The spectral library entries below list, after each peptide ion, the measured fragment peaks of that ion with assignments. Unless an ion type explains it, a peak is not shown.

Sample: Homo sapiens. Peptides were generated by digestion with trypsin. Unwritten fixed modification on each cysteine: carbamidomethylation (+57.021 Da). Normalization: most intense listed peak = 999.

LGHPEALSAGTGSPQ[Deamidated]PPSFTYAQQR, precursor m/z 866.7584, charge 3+
120.081, 15 "imm(F)"
175.119, 19 "y1"
185.093, 15 "int(SP)"
199.108, 12 "int(PE-CO)"
227.101, 28 "int(PE)"
308.171, 29 "b3"
502.277, 22 "y4"
508.763, 15 "b11-H2O^2+"
605.303, 27 "b6"
665.334, 27 "y5"
718.391, 47 "b7"
766.389, 25 "y6"
805.417, 26 "b8"
876.455, 29 "b9"
913.447, 29 "y7"
933.482, 30 "b10"
1000.484, 61 "y8"
1034.516, 22 "b11"
1073.542, 29 "b12-H2O"
1091.544, 14 "b12"
1097.534, 206 "y9"
1160.568, 71 "b13-H2O"
1176.579, 40 "y10-H2O"
1178.578, 99 "b13"
1194.587, 999 "y10"
1404.673, 52 "b15"
1420.680, 70 "y12"
Confidence: fairly high, 95%

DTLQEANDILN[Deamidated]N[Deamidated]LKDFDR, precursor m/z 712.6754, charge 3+
120.081, 262 "imm(F)"
175.119, 190 "y1"
189.087, 241 "a2"
199.071, 149 "b2-H2O"
201.124, 78 "int(DI-CO)"
217.081, 250 "b2"
229.117, 75 "int(DI)"
230.077, 109 "int(ND)"
242.150, 165 "int(LQ)"
258.108, 79 "int(QE)"
301.114, 152 "int(AND)"
312.156, 206 "b3-H2O"
330.164, 83 "b3"
437.216, 183 "y3"
552.240, 250 "y4"
680.335, 101 "y5"
739.861, 169 "y12^2+"
793.420, 148 "y6"
830.903, 178 "y14-H2O^2+"
831.392, 76 "y14-NH3^2+"
894.929, 83 "y15-H2O^2+"
908.442, 141 "y7"
1023.475, 635 "y8"
1136.556, 999 "y9"
1249.640, 303 "y10"
1364.678, 149 "y11"
1549.751, 435 "y13"
1678.797, 455 "y14"
1789.833, 453 "y15-NH3"
Confidence: high, 99%